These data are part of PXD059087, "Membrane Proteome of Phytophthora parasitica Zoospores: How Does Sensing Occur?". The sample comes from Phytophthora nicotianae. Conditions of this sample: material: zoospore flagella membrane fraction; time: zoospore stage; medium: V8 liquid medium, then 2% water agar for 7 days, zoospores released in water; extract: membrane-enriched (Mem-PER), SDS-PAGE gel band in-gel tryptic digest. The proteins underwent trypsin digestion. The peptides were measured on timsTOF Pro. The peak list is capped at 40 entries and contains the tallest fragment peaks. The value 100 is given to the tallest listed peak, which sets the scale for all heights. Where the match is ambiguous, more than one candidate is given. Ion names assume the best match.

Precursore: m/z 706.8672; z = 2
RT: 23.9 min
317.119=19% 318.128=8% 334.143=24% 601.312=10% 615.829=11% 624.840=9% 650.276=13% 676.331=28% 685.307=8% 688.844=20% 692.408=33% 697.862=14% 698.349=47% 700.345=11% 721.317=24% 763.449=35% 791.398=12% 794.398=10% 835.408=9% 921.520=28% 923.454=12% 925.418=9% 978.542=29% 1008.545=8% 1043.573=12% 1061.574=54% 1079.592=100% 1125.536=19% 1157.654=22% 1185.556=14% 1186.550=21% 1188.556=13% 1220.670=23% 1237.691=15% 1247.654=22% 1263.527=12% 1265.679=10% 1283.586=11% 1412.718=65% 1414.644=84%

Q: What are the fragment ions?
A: y2 = 334.143, y6 = 650.276, b6 = 692.408, precursor-18(2+) = 697.862, precursor-17(2+) = 698.349, y7 = 721.317, b7 = 763.449, b9 = 921.520, b10 = 978.542, b11-18 = 1061.574, b11 = 1079.592, y11 = 1186.550, b12-18 = 1247.654, b12 = 1265.679, precursor = 1412.718

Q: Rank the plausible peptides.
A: IITNHIAGTGTWE, 99%

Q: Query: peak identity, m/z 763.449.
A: The peak at m/z 763.449 belongs to b7, i.e. the first 7 residues (IITNHIA), charge 1+.

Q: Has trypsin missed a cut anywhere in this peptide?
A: Count: 0.